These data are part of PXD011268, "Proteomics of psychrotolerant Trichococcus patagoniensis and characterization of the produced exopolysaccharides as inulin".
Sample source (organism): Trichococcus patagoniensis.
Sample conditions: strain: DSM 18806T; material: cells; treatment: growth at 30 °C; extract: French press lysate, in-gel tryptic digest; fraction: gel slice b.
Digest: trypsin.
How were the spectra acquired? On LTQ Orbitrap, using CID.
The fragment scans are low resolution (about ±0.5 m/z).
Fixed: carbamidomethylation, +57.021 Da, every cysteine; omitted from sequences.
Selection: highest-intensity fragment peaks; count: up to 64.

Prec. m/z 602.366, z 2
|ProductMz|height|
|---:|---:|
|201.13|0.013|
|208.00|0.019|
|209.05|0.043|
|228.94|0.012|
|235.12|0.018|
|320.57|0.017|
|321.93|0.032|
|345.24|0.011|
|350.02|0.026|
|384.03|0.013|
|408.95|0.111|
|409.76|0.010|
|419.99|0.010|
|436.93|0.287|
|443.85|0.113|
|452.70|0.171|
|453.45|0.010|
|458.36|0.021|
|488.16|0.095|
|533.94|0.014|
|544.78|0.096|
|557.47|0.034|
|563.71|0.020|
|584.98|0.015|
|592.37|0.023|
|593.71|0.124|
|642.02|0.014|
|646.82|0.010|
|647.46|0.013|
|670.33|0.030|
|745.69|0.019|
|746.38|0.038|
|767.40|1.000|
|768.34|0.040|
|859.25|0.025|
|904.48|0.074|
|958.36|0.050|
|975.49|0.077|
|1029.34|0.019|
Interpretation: DIAHPLVLVAR
ID confidence: very strong, 99%
PTMs: none
Theoretical neutral mass: 1202.7135 Da
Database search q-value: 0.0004
Protein: Phosphoglucosamine mutase (glmM, A0A2T5INY0)
Residues: 40-50
Taxon: Trichococcus patagoniensis
Neutral mass: 1202.717 Da
Fragment matches: 458.36 (y4); 557.47 (y5); 670.33 (y6); 767.40 (y7); 904.48 (y8); 452.70 (y8 2+); 975.49 (y9); 488.16 (y9 2+); 544.78 (y10 2+); 436.93 (b4); 746.38 (b7); 859.25 (b8); 408.95 (a4); 768.34 (y7 isotope)